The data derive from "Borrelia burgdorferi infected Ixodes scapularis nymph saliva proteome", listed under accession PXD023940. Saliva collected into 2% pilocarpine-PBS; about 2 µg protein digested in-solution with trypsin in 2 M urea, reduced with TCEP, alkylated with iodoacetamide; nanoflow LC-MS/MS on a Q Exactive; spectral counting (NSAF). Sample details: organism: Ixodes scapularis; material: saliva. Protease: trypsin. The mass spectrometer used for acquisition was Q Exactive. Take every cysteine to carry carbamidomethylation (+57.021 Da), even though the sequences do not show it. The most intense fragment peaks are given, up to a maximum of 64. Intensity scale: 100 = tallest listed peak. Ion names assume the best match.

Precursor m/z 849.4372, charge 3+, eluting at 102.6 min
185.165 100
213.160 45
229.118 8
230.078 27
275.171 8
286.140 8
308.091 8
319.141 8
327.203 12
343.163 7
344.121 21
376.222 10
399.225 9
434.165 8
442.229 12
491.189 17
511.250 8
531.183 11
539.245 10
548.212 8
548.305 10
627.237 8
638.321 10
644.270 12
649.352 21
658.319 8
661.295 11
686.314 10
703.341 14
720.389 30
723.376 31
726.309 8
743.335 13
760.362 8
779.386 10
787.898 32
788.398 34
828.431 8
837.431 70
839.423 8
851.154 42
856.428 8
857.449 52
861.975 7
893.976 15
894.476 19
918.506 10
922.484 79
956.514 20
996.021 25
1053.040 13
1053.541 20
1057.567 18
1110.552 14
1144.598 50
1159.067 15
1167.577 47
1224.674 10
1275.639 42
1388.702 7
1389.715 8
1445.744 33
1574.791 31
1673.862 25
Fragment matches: 275.171 [y2], 376.222 [y3], 548.305 [y5], 649.352 [y6], 720.389 [y7], 857.449 [y8], 956.514 [y9], 1057.567 [y10], 1144.598 [y11], 1275.639 [y12], 638.321 [y12++], 1445.744 [y14], 723.376 [y14++], 1574.791 [y15], 787.898 [y15++], 1673.862 [y16], 837.431 [y16++], 893.976 [y17++], 922.484 [y18++], 996.021 [y19++], 1053.040 [y20++], 1110.552 [y21++], 1167.577 [y22++], 213.160 [b2], 327.203 [b3], 442.229 [b4], 703.341 [b6], 760.362 [b7], 779.386 [y15-NH3++], 828.431 [y16-H2O++], 1159.067 [y22-NH3++], 539.245 [b5-NH3], 686.314 [b6-NH3], 743.335 [b7-NH3], 856.428 [b8-NH3], 185.165 [a2], 229.118 [int(VE)], 230.078 [int(ND)], 286.140 [int(VEG)], 319.141 [int(NFG)], 343.163 [int(IND)], 344.121 [int(NDN)], 399.225 [int(GIVE)], 434.165 [int(DNFG)], 491.189 [int(NDNF)], 788.398 [y15++ iso1], 894.476 [y17++ iso1], 1053.541 [y20++ iso1]
Potential peptides:
1. VINDNFGIVEGLMSTVHATTATQK (prob. 99%)
Modifications: none; Formula: C110H180N30O37S; Intensity explained: 87%; Cleavages seen: 19 of 23; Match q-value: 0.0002; From protein: Glyceraldehyde-3-phosphate dehydrogenase (8053012, B7PKP9); Location: 160-183; Protein's organism: Ixodes scapularis